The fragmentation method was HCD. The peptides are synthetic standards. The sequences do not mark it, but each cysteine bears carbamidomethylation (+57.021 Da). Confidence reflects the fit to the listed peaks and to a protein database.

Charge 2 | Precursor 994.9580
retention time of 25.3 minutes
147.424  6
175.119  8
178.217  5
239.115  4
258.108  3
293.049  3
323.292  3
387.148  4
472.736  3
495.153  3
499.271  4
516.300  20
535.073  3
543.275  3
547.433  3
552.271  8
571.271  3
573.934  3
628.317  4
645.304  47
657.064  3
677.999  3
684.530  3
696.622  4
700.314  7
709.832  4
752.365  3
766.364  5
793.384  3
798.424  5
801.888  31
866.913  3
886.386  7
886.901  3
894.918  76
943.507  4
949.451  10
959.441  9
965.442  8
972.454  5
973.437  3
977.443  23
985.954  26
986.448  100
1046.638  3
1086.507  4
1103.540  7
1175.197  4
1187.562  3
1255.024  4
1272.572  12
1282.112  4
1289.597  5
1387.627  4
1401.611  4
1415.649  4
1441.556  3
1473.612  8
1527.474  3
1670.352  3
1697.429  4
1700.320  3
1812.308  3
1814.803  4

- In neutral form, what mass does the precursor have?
  1987.901 Da, the result of (m/z minus 1.00728) times 2.

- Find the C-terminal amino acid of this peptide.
  R, arginine.

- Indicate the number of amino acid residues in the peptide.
  Length: 18 residues.

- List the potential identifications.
  AEGEALEGECQGLEARNR
How sure: confident, 99%

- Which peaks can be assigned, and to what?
  - y1, 175.119
- y4, 516.300
- y8, 943.507
- y9, 1103.540
- y9(2+), 552.271
- y11, 1289.597
- y11(2+), 645.304
- y12(2+), 709.832
- y13(2+), 766.364
- y14(2+), 801.888
- y16(2+), 894.918
- y17(2+), 959.441
- b3, 258.108
- b4, 387.148
- b6, 571.271
- b7, 700.314
- b9, 886.386
- b14, 1473.612
- b17, 1814.803
- y4-17, 499.271
- y5-17, 628.317
- y7-17, 798.424
- y9-17, 1086.507
- y9-18(2+), 543.275
- y11-17, 1272.572
- y12-17, 1401.611
- y14-17(2+), 793.384
- p-18(2+), 985.954
- p-17(2+), 986.448